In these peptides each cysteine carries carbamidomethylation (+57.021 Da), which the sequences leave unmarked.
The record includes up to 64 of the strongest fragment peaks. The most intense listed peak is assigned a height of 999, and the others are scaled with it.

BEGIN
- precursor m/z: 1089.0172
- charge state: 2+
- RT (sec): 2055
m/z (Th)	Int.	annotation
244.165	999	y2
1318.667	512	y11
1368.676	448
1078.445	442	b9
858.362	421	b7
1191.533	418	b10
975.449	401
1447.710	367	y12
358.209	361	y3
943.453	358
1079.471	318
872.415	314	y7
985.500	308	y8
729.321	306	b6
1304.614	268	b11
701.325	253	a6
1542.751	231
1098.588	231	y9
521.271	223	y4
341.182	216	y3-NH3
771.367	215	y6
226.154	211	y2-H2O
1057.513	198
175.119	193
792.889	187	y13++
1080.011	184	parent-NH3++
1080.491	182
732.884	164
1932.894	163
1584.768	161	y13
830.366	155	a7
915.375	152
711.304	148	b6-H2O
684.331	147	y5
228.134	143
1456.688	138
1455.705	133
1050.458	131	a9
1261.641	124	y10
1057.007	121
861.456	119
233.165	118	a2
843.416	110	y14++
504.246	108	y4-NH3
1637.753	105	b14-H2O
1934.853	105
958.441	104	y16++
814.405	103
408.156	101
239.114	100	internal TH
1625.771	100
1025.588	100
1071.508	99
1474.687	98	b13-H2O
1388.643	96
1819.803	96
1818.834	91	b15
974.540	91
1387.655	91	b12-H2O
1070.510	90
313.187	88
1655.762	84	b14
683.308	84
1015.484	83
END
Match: FLDDTHEGYIITSYYNPK selected as M+1
Certainty: 90%
Mods: none; Chemical formula: C101H142N22O32; Theoretical neutral mass: 2175.0161 Da; Matched intensity: 64%; Observed mass: 2176.020 Da (M+1 peak); Order taken from the database: F1-L2, P17-K18

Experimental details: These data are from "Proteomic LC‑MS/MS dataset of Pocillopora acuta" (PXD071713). The sample material stems from Pocillopora acuta. Sample details: material: whole larvae (pool of 10); time: stage 4 settler. Enzymatic digestion was performed using trypsin. For these measurements the instrument was Q Exactive HF and fragmentation was done by HCD.